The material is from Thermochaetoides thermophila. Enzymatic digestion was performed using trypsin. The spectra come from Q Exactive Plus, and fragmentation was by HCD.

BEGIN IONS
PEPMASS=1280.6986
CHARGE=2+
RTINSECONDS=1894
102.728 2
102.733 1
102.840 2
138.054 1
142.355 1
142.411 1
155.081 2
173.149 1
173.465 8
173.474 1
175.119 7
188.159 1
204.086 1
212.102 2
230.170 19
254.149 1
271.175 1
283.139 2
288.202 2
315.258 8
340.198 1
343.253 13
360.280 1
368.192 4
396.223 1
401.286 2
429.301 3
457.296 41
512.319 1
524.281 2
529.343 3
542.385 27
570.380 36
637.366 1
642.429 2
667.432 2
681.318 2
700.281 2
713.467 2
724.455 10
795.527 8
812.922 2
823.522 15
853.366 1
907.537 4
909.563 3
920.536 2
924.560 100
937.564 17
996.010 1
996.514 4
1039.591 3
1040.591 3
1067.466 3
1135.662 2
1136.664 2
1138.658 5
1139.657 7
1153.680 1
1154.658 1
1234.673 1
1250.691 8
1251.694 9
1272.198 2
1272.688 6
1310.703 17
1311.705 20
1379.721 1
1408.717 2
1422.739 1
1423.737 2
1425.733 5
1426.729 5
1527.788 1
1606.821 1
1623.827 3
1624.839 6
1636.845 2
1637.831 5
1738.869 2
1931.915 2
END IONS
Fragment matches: 155.081 -> int PG, 175.119 -> y1, 212.102 -> int NP, 230.170 -> whole tag, 254.149 -> int PGV, 271.175 -> y2-NH3, 283.139 -> int PNA, 288.202 -> y2, 315.258 -> a1, 343.253 -> b1, 368.192 -> int PGVN, 396.223 -> int PNAI, 401.286 -> y3, 429.301 -> a2, 457.296 -> b2, 512.319 -> y4-NH3, 524.281 -> int PNAIQ, 529.343 -> y4, 542.385 -> a3, 570.380 -> b3, 637.366 -> int PNAIQI, 642.429 -> y5, 667.432 -> b4, 713.467 -> y6, 724.455 -> b5, 795.527 -> a6, 823.522 -> b6, 907.537 -> y8-NH3, 909.563 -> a7, 920.536 -> b7-NH3, 924.560 -> y8, 937.564 -> b7, 996.010 -> y19 2+, 1039.591 -> y9, 1040.591 -> y9 isotope, 1135.662 -> b9, 1136.664 -> b9 isotope, 1138.658 -> y10, 1139.657 -> y10 isotope, 1250.691 -> b10, 1251.694 -> b10 isotope, 1310.703 -> y12, 1311.705 -> y12 isotope, 1422.739 -> b12, 1423.737 -> b12 isotope, 1425.733 -> y13, 1426.729 -> y13 isotope, 1623.827 -> y15, 1624.839 -> y15 isotope, 1636.845 -> b14
Peptide: (tmt)-INLPGVNPTN(deam)GDVDPNAIQILR
Conf.: almost certain
Modifications: a TMT 6/10/11-plex tag on the N-terminus and deamidation on N10 | Molecular formula: C109[13C]4H187N30[15N]O36 | Mass error: -1.3 ppm | Share of listed intensity explained: 88% | Backbone bonds with an ion: 18 of 21 | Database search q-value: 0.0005 | From protein: Ubiquitin conjugating enzyme-like protein (CTHT_0041730, G0SAC0) | Residues: 81-102 | Protein's organism: Chaetomium thermophilum | Observed mass: 2559.383 Da | Order not fixed by the main ion series: P8-T9, G11-D12, P15-N16